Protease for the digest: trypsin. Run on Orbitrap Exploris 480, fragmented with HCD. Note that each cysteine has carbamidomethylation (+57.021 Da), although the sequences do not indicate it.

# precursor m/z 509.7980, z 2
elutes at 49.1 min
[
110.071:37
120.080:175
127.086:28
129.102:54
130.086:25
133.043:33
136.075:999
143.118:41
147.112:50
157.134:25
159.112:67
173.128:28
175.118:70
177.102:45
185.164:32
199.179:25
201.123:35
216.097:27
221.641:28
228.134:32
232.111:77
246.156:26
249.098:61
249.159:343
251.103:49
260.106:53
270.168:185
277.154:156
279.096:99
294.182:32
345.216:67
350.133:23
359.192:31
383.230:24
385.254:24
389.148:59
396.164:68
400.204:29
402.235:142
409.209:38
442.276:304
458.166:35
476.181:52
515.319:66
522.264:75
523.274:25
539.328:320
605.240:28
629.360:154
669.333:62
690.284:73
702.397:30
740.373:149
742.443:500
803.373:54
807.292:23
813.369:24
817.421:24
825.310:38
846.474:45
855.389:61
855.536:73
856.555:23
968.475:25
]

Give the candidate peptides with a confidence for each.
YLLNIGPTK
Confidence: 0.99

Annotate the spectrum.
y1-H2O (129.102) | y1-NH3 (130.086) | imm Y (136.075) | y1 (147.112) | internal LN (228.134) | a2 (249.159) | b2 (277.154) | y3 (345.216) | y4 (402.235) | y5 (515.319) | y6 (629.360) | y7 (742.443) | y8 (855.536)

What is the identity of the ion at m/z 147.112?
m/z 147.112 is labelled y1, which refers to the last residue (K), charge 1+.

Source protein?
Tissue alpha-L-fucosidase (FUCA1, P04066), residues 335 to 343.